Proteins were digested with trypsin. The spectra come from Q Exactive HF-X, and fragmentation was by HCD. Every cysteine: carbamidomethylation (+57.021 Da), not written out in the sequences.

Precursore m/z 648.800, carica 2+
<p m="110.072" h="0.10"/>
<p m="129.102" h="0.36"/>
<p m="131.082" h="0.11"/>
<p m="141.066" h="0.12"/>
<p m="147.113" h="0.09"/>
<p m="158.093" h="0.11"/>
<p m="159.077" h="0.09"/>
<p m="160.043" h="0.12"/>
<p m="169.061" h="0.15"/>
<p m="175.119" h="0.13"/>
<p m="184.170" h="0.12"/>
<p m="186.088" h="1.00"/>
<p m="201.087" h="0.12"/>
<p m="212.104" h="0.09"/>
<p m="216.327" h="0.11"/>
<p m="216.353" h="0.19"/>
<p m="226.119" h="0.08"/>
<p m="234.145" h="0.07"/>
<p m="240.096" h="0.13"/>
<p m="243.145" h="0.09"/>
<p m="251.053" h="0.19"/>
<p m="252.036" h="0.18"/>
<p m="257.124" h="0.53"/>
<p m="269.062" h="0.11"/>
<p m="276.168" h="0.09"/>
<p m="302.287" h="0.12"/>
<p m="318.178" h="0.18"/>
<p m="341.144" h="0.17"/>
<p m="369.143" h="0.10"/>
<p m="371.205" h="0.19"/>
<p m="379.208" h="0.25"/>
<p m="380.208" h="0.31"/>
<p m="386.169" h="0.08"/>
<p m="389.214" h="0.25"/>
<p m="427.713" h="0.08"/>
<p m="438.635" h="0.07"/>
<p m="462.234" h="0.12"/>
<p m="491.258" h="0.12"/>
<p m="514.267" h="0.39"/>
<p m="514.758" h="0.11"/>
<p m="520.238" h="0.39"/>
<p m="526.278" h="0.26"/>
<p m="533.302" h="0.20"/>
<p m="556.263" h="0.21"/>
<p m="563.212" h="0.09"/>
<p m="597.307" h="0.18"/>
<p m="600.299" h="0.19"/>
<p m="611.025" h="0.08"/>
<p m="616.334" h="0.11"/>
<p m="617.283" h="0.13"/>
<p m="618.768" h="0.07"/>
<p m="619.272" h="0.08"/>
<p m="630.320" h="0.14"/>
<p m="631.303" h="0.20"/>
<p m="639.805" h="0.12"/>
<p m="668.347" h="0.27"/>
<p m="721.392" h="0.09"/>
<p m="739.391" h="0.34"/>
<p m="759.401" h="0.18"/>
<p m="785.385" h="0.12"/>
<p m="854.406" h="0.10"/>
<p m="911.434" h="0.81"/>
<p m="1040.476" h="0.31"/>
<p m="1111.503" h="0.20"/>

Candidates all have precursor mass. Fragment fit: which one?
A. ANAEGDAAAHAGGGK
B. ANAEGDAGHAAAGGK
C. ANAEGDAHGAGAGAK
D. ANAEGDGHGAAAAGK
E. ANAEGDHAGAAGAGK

A fits best.

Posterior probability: 99%
Explained peaks: immonium H 110.07 | y(1)-18 129.10 | y(1) 147.11 | a(2) 158.09 | b(2)-17 169.06 | b(2) 186.09 | int AE 201.09 | b(3)-17 240.10 | y(3)-18 243.15 | b(3) 257.12 | y(4) 318.18 | b(4)-17 369.14 | b(4) 386.17 | y(5) 389.21 | y(10)^2+ 427.71 | y(6) 526.28 | y(13)^2+ 556.26 | y(7) 597.31 | p-18^2+ 639.81 | y(8) 668.35 | y(9) 739.39 | y(10) 854.41 | y(11) 911.43 | y(12) 1040.48 | y(13) 1111.50